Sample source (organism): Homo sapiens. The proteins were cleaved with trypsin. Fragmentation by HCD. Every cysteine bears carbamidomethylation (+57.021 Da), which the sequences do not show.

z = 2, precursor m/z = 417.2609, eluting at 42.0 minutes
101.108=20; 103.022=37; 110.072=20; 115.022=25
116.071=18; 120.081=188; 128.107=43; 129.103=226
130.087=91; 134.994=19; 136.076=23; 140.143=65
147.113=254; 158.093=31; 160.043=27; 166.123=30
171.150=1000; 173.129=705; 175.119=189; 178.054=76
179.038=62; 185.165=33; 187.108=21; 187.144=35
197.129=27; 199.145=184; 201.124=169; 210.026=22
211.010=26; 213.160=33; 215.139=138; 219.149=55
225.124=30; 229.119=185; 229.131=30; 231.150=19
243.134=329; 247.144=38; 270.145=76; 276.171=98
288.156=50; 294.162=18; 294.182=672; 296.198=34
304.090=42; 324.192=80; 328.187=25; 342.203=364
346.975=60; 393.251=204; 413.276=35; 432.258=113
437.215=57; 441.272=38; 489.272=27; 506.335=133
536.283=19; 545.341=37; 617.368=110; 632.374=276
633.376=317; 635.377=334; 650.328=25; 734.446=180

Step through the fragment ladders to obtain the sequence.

The precursor ion at m/z 417.2609 carries charge 2+, so its neutral mass is 832.507 Da.

The y-ion series, read from the C-terminus, with a start of 19.018 (water plus a proton):
y1 147.113: +128.095 = K
y2 294.182: +147.069 = F
y3 393.251: +99.069 = V
y4 506.335: +113.084 = L/I
y5 635.377: +129.042 = E
y6 734.446: +99.069 = V
Mass difference, last y ion to MH+: 99.07 = V

With a proton (1.007) as the starting point, the b ladder from the N-terminus reads:
b2 199.145: +198.138 = tentatively V + V
b3 328.187: +129.042 = E
b4 441.272: +113.085 = L/I
Last b ion to whole peptide (MH+, less water): 374.23 = residues not identified by this step

The matching peptide is VVELVFK; 832.506 Da is its calculated mass. The mass differences alone cannot distinguish L from I.

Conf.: high
Annotated peaks: 171.150 = a2 | 294.182 = y2 | 342.203 = int VEL | 635.377 = y5 | 243.134 = int EL | 147.113 = y1 | 129.103 = y1-18 | 393.251 = y3 | 120.081 = imm. F | 229.119 = int VE | 199.145 = b2 | 734.446 = y6 | 201.124 = int VE-28 | 215.139 = int EL-28 | 506.335 = y4 | 617.368 = y5-18 | 276.171 = y2-18 | 130.087 = y1-17 | 324.192 = int VEL-18 | 219.149 = int VF-28 | 247.144 = int VF | 441.272 = b4 | 413.276 = a4 | 185.165 = int LV-28 | 213.160 = int LV | 225.124 = int EL-18 | 489.272 = int ELVF | 328.187 = b3 | 101.108 = imm. K